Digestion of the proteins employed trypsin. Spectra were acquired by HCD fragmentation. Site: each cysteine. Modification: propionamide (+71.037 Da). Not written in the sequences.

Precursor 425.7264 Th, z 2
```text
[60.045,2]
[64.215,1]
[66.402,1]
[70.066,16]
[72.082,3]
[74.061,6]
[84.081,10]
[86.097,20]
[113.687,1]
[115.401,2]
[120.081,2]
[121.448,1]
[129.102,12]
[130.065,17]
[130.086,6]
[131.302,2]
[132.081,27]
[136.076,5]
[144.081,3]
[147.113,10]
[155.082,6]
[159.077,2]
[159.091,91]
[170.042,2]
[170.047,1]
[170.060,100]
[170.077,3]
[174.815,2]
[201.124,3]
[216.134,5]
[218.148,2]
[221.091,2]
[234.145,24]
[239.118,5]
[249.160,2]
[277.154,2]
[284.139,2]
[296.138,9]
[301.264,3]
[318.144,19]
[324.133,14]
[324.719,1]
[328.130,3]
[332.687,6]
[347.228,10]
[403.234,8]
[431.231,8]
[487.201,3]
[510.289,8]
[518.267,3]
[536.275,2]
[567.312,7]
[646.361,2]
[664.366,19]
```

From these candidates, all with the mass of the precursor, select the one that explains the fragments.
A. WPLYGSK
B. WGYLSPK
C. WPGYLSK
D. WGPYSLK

Answer: C, WPGYLSK. Count the b and y ions that match: 6 for A, 3 for B, 8 for C and 5 for D.

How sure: 99%
Matched peaks:
m/z 60.045: imm S
m/z 70.066: imm P
m/z 84.081: imm K-NH3
m/z 86.097: imm L/I
m/z 129.102: y1-H2O
m/z 130.086: y1-NH3
m/z 136.076: imm Y
m/z 147.113: y1
m/z 155.082: internal-PG
m/z 159.091: imm W
m/z 201.124: internal-LS
m/z 216.134: y2-H2O
m/z 221.091: internal-GY
m/z 234.145: y2
m/z 249.160: internal-YL-CO
m/z 277.154: internal-YL
m/z 284.139: b2
m/z 318.144: internal-PGY
m/z 332.687: y6(2+)
m/z 347.228: y3
m/z 431.231: internal-PGYL
m/z 510.289: y4
m/z 567.312: y5
m/z 646.361: y6-H2O
m/z 664.366: y6